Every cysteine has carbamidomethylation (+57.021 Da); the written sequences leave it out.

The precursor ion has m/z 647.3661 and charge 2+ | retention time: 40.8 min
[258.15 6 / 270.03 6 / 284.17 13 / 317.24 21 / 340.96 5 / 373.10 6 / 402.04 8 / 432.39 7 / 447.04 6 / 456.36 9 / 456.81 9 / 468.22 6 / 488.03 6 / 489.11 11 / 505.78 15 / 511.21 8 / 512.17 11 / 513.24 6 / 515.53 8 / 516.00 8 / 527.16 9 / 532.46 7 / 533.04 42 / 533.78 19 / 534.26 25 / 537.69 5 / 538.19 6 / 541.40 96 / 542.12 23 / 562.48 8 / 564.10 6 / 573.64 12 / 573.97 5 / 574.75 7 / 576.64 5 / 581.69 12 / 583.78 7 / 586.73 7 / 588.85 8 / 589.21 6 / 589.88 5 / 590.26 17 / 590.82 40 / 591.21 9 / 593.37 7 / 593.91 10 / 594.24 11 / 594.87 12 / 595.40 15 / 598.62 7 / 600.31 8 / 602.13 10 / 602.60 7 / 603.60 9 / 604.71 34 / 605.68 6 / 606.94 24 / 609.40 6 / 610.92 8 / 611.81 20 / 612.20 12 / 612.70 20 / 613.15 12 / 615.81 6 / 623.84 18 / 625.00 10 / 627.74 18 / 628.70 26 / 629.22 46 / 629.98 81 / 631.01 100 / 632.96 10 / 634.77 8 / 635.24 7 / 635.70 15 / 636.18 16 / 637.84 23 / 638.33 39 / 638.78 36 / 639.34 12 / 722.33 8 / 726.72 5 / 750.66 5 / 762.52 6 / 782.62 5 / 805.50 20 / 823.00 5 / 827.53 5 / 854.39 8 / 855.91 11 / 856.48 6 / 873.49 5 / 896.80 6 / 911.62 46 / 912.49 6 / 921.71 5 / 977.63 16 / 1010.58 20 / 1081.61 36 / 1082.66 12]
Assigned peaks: 317.24 -> y3, 432.39 -> y4, 854.39 -> y8, 911.62 -> y9, 456.36 -> y9^2, 1010.58 -> y10, 505.78 -> y10^2, 1081.61 -> y11, 541.40 -> y11^2, 590.82 -> y12^2, 284.17 -> b3, 805.50 -> b8, 977.63 -> b10, 609.40 -> y6-NH3, 638.33 -> precursor-H2O^2, 912.49 -> y9 isotope, 1082.66 -> y11 isotope
Interpretation: IVAVGDLHGDLGK 99%
Modifications: none
Formula: C57H96N16O18
Calculated mass: 1292.7089 Da
Error: +6.8 ppm
Matched intensity: 27%
Backbone bonds with an ion: 8 of 12
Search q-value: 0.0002
Protein's organism: Arabidopsis thaliana
Neutral mass: 1292.718 Da
Order not shown by the fragments: D6-H8, L11-K13

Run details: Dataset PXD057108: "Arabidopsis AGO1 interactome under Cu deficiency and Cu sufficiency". This sample is of Arabidopsis thaliana origin. Sample conditions: strain: Col-0; material: seedlings; time: 12 days growth; extract: Strep-Tactin affinity purification of TST-AGO1 complexes. The sample was digested using trypsin. The mass spectrometer used was Orbitrap Fusion, with CID as the fragmentation method. Fragment tolerance: 0.5 m/z.